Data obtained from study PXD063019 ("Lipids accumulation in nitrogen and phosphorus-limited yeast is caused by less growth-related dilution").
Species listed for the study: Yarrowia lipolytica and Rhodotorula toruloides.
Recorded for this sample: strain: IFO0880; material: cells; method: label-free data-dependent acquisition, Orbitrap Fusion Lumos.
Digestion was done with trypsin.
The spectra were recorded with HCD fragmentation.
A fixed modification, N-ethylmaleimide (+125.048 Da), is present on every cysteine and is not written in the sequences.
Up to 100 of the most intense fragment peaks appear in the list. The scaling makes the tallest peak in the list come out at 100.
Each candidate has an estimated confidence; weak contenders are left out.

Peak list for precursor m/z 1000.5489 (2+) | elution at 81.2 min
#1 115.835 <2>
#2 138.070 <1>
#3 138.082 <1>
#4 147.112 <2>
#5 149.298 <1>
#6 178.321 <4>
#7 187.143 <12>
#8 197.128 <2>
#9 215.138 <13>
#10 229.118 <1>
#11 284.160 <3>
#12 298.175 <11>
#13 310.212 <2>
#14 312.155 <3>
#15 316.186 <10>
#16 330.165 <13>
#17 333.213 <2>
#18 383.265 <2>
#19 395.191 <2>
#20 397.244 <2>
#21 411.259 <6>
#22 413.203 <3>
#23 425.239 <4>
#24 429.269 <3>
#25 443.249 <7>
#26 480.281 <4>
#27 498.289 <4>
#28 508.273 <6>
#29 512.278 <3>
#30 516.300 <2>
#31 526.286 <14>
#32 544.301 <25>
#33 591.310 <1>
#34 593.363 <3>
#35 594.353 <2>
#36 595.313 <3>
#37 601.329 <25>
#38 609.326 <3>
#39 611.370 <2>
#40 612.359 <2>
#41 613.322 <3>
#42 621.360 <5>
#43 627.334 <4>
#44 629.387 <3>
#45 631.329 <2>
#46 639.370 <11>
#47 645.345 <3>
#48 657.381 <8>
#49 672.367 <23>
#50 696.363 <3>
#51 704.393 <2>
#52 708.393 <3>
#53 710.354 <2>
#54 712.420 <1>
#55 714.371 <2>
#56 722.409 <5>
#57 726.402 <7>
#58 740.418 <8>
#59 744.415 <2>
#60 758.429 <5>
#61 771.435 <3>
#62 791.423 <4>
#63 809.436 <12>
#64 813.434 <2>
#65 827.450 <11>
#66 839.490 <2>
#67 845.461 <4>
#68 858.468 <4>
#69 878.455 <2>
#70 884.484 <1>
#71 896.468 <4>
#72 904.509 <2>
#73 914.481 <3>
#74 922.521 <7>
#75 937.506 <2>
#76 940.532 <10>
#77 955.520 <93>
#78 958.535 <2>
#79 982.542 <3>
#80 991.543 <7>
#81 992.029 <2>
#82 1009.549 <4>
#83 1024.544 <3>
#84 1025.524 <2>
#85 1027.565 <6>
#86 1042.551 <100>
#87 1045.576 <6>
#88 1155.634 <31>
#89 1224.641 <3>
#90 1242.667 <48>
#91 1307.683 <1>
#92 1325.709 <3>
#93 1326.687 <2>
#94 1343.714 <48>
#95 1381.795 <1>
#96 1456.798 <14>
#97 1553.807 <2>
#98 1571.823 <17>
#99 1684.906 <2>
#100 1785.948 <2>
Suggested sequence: TLTLDLTSLSPSVAGPNSVK (99%)
Theoretical neutral mass: 1999.0837 Da; Error: -0.2 ppm; Bond coverage: 16 of 19; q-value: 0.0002; Observed mass: 1999.083 Da; Order not shown by the fragments: T1-L2, P16-N17, S18-V19
Explained peaks: 147.112 = y1, 187.143 = a2, 197.128 = b2-H2O, 215.138 = b2, 229.118 = internal LD, 284.160 = internal PSV, 298.175 = b3-H2O, 312.155 = internal TLD-H2O, 316.186 = b3, 330.165 = internal TLD, 333.213 = y3, 411.259 = b4-H2O, 429.269 = b4, 443.249 = internal LTLD, 516.300 = a5, 526.286 = b5-H2O, 544.301 = b5, 601.329 = y6, 613.322 = y13-NH3^2+, 629.387 = a6, 639.370 = b6-H2O, 657.381 = b6, 672.367 = y7, 740.418 = b7-H2O, 758.429 = b7, 771.435 = y8, 827.450 = b8-H2O, 845.461 = b8, 858.468 = y9, 884.484 = y18-H2O^2+, 937.506 = y10-H2O, 940.532 = b9-H2O, 955.520 = y10, 958.535 = b9, 991.543 = p-H2O^2+, 992.029 = p-NH3^2+, 1024.544 = y11-H2O, 1025.524 = y11-NH3, 1027.565 = b10-H2O, 1042.551 = y11, 1045.576 = b10, 1155.634 = y12, 1242.667 = y13, 1325.709 = y14-H2O, 1326.687 = y14-NH3, 1343.714 = y14, 1456.798 = b15, 1553.807 = y16-H2O, 1571.823 = y16, 1684.906 = y17, 1785.948 = y18